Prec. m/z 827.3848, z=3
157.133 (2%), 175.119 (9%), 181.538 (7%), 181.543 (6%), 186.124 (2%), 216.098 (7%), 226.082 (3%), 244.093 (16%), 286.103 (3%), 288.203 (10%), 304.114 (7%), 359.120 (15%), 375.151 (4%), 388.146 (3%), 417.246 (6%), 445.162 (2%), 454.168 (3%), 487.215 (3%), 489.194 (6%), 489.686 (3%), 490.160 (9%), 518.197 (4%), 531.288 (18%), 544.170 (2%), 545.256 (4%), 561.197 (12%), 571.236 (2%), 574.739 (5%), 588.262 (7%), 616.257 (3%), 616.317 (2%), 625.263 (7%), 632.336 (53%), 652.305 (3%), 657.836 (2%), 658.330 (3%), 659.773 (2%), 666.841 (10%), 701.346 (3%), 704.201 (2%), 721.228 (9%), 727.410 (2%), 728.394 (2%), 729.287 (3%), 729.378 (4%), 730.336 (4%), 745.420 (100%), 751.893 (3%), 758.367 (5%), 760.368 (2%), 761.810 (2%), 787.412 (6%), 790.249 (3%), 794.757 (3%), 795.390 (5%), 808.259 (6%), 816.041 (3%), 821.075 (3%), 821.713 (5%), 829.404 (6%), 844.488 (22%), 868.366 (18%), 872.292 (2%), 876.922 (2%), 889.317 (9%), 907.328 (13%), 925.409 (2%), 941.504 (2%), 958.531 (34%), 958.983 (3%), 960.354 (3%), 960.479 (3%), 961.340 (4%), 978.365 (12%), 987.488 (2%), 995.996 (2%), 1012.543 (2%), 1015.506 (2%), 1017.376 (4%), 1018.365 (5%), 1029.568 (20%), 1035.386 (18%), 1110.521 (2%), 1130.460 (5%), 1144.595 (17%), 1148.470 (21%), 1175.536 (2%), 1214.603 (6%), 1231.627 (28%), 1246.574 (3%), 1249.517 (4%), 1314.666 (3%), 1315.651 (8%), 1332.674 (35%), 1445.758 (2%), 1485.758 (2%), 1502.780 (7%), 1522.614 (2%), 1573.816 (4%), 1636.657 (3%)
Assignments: 175.119 [y1 +R] | 288.203 [y2 +L] | 417.246 [y3 +E] | 531.288 [y4 +N] | 632.336 [y5 +T] | 745.420 [y6 +L] | 844.488 [y7 +V] | 958.531 [y8 +N] | 1029.568 [y9 +A] | 1144.595 [y10 +D] | 1231.627 [y11 +S] | 616.317 [y11^2+] | 1332.674 [y12 +T] | 666.841 [y12^2+] | 1445.758 [y13 +I] | 1502.780 [y14 +G] | 751.893 [y14^2+] | 1573.816 [y15 +A] | 787.412 [y15^2+] | 960.479 [y18^2+ +C(cam)SV] | 995.996 [y19^2+ +A] | 244.093 [b2 +NE] | 359.120 [b3 +D] | 490.160 [b4 +M] | 561.197 [b5 +A] | 721.228 [b6 +C(cam)] | 808.259 [b7 +S] | 907.328 [b8 +V] | 978.365 [b9 +A] | 1035.386 [b10 +G] | 1148.470 [b11 +I] | 1249.517 [b12 +T] | 1522.614 [b15 +SDA] | 1636.657 [b16 +N] | 727.410 [y6-H2O] | 728.394 [y6-NH3] | 941.504 [y8-NH3] | 1012.543 [y9-NH3] | 1214.603 [y11-NH3] | 1314.666 [y12-H2O] | 1315.651 [y12-NH3] | 657.836 [y12-H2O^2+] | 658.330 [y12-NH3^2+] | 1485.758 [y14-NH3] | 987.488 [y19-NH3^2+] | 1110.521 [y21-NH3^2+] | 226.082 [b2-H2O] | 544.170 [b5-NH3] | 704.201 [b6-NH3] | 790.249 [b7-H2O] | 889.317 [b8-H2O] | 960.354 [b9-H2O] | 961.340 [b9-NH3] | 1017.376 [b10-H2O] | 1018.365 [b10-NH3] | 1130.460 [b11-H2O] | 216.098 [a2] | 821.713 [parent-NH3^3+] | 286.103 [int TSD-H2O] | 304.114 [int TSD] | 375.151 [int TSDA] | 388.146 [int SDAN]
Best match: NEDMAC(cam)SVAGITSDANVLTNELR
Estimated confidence: 99%
Calculated mass: 2479.1319 Da
Mass error: +0.3 ppm
Bonds covered: 21 of 22
Protein match: Proteasome subunit alpha type-4 (PSMA4, P25789)
Residues: 69-91
Precursor neutral mass: 2479.133 Da
Residues whose order the peaks leave open: N1-E2

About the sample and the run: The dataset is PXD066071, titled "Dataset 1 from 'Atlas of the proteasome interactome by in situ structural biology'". The sample was obtained from Homo sapiens. In situ photo-crosslinking (SDA, UV) of HCT116 cells with a tagged proteasome subunit, followed by pull-down and crosslinking mass spectrometry to map proteasome interactions. These runs are size-exclusion fractions of enriched crosslinked peptides from the 26S proteasome, measured with a BoxCar method. The sample: treatment: in situ SDA crosslinking with UV; fraction: SEC fraction 6. Protein digestion was performed with trypsin. Analysis was carried out on Orbitrap Eclipse.